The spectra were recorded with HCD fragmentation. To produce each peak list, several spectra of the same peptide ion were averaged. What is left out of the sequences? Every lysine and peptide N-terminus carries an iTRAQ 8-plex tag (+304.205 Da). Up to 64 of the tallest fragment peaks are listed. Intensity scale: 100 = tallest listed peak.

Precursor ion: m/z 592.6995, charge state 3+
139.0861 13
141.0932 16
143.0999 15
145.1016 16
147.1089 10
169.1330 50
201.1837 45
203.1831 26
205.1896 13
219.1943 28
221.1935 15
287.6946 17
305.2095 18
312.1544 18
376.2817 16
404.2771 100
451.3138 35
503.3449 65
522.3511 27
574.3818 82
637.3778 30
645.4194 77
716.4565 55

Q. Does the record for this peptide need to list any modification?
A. No modification to report.

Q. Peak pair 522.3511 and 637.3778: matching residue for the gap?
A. The distance between the peaks is 115.0267, which fits the residue mass of aspartate (D), 115.0269.

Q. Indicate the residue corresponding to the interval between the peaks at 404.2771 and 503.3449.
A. Gap of 99.0678 observed, consistent with residue mass 99.0684 for valine (V).

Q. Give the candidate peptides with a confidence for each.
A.
  VVAAALNPVDAK [99%]

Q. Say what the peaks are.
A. {"451.3138": "y1", "522.3511": "y2", "637.3778": "y3", "404.2771": "b1", "503.3449": "b2", "574.3818": "b3", "645.4194": "b4", "716.4565": "b5", "376.2817": "a1", "312.1544": "int PVD", "305.2095": "cleaved tag"}

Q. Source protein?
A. NADPH-dependent alkenal/one oxidoreductase, chloroplastic (AOR, Q9ZUC1), residues 112 to 123.

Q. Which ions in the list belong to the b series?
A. b1, b2, b3, b4 and b5.

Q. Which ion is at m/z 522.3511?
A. At m/z 522.3511 the ion is y2, which denotes the last 2 residues (AK), charge 1+.

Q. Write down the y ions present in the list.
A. y1, y2 and y3.